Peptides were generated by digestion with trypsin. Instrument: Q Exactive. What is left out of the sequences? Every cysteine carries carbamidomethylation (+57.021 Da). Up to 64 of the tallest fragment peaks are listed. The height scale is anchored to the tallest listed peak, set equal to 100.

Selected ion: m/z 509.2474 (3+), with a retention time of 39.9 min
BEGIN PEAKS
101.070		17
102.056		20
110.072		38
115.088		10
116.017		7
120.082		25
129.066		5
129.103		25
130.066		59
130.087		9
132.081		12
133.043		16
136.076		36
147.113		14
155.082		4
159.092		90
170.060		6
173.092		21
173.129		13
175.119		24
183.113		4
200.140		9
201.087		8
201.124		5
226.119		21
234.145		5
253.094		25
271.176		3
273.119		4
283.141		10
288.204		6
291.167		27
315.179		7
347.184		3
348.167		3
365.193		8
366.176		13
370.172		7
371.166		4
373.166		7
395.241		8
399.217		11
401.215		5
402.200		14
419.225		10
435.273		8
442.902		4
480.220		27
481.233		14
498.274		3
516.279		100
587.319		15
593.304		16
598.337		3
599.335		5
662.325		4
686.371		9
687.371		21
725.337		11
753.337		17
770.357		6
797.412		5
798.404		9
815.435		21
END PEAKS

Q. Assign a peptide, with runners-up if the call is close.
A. NIHDLCWAPQGSK (99%)

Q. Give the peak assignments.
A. 147.11 is y1, 234.15 is y2, 291.17 is y3, 419.23 is y4, 516.28 is y5, 587.32 is y6, 365.19 is b3, 480.22 is b4, 593.30 is b5, 753.34 is b6, 129.10 is y1-18, 130.09 is y1-17, 401.22 is y4-18, 402.20 is y4-17, 498.27 is y5-18, 347.18 is b3-18, 348.17 is b3-17, 200.14 is a2, 725.34 is a6, 226.12 is int(PQ), 253.09 is int(HD), 273.12 is int(QGS), 283.14 is int(PQG), 366.18 is int(IHD), 370.17 is int(PQGS), 101.07 is immonium Q, 110.07 is immonium H, 133.04 is immonium C(cam), 159.09 is immonium W

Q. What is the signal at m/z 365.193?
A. The annotation at m/z 365.193 is b3, which stands for the first 3 residues (NIH), charge 1+.

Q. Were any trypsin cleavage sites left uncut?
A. No missed cleavages.